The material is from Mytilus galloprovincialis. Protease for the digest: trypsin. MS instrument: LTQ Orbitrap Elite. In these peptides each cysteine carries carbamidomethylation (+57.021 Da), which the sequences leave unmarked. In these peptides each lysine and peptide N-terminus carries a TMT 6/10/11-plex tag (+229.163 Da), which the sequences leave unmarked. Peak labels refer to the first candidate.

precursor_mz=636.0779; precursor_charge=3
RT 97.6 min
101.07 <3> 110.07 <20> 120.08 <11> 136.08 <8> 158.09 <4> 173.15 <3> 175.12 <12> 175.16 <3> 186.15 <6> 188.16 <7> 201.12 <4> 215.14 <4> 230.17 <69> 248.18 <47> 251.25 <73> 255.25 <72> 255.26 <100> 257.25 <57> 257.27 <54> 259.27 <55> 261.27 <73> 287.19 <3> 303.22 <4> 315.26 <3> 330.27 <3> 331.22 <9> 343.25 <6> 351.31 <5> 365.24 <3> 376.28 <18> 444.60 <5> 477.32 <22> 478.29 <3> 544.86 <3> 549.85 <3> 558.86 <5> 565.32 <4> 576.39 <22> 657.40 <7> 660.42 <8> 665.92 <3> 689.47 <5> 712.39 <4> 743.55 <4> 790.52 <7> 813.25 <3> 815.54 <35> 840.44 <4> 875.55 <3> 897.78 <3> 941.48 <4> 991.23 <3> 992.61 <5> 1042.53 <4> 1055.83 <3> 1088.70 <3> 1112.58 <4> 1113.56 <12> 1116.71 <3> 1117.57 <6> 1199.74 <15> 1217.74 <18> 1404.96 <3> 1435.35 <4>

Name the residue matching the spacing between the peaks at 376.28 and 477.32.
The observed gap, 101.04, agrees with the residue mass of threonine (T), 101.05.

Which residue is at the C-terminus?
Lysine (K)

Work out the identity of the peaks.
y1 +K (376.28) | y2 +T (477.32) | y3 +V (576.39) | y4 +I (689.47) | y5 +T (790.52) | y7 +TT (992.61) | b1 +L (343.25) | b3 +KD (815.54) | b6 +VTT (1116.71) | b6^2 (558.86) | b7 +T (1217.74) | b8^2 +I (665.92) | b6-H2O^2 (549.85) | b7-H2O (1199.74) | b8-NH3^2 (657.40) | a1 (315.26) | tag ion (230.17)

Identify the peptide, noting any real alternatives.
  LKDVTTTIVTK - 99%

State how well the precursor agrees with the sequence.
That is an error of 0.0 ppm, since the calculated m/z is 636.0779.